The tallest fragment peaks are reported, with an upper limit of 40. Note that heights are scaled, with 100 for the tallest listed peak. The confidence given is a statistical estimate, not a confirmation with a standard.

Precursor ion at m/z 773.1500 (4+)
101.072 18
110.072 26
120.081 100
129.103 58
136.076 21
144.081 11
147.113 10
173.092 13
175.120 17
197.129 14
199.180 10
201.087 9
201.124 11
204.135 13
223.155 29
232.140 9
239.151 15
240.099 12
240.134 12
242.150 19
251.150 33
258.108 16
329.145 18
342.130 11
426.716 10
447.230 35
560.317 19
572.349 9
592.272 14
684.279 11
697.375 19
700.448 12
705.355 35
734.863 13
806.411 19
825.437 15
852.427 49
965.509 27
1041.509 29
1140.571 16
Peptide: HIPDEIFLLTAEQIAQEVSEQHLSQGR as its M+1 isotope - 90%
PTMs: none
Molecular formula: C135H214N38O45
Intensity explained: 74%
Bonds covered: 14 of 26
Species: Homo sapiens
Measured neutral mass: 3088.571 Da (M+1 peak)
Fragment annotation: 175.120 = y1; 232.140 = y2; 447.230 = y4; 560.317 = y5; 697.375 = y6; 825.437 = y7; 1041.509 = y9; 1140.571 = y10; 734.863 = y13^2; 251.150 = b2; 592.272 = b5; 705.355 = b6; 852.427 = b7; 426.716 = b7^2; 965.509 = b8; 223.155 = a2; 173.092 = internal-TA; 201.087 = internal-AE; 201.124 = internal-LS; 240.099 = internal-EQ-H2O; 242.150 = internal-QI; 258.108 = internal-EQ; 329.145 = internal-AEQ; 342.130 = internal-PDE; 101.072 = immonium Q; 110.072 = immonium H; 120.081 = immonium F

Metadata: Sample: Homo sapiens. Sample details: material: fibroblast cells; treatment: interleukin 1-beta; extract: nuclear protein fraction; method: data-dependent LC-MS/MS, Q Exactive, label-free. Digestion protease: trypsin. For these spectra the fragmentation method was HCD.